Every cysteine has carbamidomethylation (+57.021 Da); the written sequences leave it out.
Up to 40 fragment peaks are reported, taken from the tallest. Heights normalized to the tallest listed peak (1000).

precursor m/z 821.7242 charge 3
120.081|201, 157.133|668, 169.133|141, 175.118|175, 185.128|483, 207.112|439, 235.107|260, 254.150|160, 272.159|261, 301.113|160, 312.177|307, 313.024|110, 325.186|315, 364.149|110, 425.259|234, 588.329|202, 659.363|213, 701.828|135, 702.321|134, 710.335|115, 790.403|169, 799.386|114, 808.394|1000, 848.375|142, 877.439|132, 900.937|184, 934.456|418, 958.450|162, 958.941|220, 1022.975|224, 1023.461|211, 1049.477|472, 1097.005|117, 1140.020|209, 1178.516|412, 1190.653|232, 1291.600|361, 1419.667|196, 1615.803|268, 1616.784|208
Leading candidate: ALSFEDGQPVQLEDGSMAYIHR
Est. probability: 99%
PTMs: none | Elemental formula: C107H163N29O36S | Matched intensity: 87% | Source protein: Zinc finger protein 76 (ZNF76, P36508) | Residues: 53-74 | Species: Homo sapiens | Precursor neutral mass: 2462.151 Da | Order not shown by the fragments: A1-L2, G7-Q8, P9-V10
What each peak is:
* 175.12 = y1
* 312.18 = y2
* 425.26 = y3
* 588.33 = y4
* 659.36 = y5
* 790.40 = y6
* 877.44 = y7
* 934.46 = y8
* 1049.48 = y9
* 1178.52 = y10
* 1291.60 = y11
* 1419.67 = y12
* 710.34 = y12^2
* 1615.80 = y14
* 808.39 = y14^2
* 900.94 = y16^2
* 958.45 = y17^2
* 1022.98 = y18^2
* 1140.02 = y20^2
* 185.13 = b2
* 272.16 = b3
* 848.38 = b8
* 701.83 = y12-NH3^2
* 799.39 = y14-H2O^2
* 254.15 = b3-H2O
* 157.13 = a2
* 207.11 = internal SF-CO
* 235.11 = internal SF
* 301.11 = internal DGQ
* 325.19 = internal QPV
* 364.15 = internal SFE
* 120.08 = F immonium

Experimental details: The sample was taken from Homo sapiens. Fragmentation mode: HCD.